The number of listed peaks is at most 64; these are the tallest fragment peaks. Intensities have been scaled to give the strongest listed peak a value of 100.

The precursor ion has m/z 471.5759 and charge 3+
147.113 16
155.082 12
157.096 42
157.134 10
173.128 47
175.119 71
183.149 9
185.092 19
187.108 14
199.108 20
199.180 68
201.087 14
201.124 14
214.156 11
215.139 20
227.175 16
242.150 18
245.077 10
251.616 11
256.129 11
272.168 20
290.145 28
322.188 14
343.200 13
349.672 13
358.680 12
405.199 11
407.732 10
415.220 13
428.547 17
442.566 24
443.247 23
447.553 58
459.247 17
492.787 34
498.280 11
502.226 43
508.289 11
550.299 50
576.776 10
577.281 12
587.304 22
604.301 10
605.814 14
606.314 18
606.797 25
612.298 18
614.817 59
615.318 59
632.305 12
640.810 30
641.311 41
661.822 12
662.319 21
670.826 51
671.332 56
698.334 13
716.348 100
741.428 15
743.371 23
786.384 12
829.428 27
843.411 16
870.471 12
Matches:
1. SPEDVAAEVSRPR (almost certain, 99%)
Modified residues: none; Calculated monoisotopic mass: 1411.7056 Da; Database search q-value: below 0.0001
Assignments: 175.119 = y1 | 272.168 = y2 | 407.732 = y7^2+ | 443.247 = y8^2+ | 492.787 = y9^2+ | 550.299 = y10^2+ | 614.817 = y11^2+ | 442.566 = y12^3+ | 185.092 = b2 | 498.280 = y4-NH3 | 605.814 = y11-H2O^2+ | 606.314 = y11-NH3^2+ | 157.096 = a2 | 242.150 = internal VAA | 615.318 = y11^2+ iso1

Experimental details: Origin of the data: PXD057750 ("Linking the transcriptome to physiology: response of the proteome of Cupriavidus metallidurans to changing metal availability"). Source species: Cupriavidus metallidurans CH34. Sample details: medium: Tris-buffered mineral salt medium with sodium gluconate. Enzyme used for proteolysis: trypsin. Acquisition: HCD on Orbitrap Exploris 480.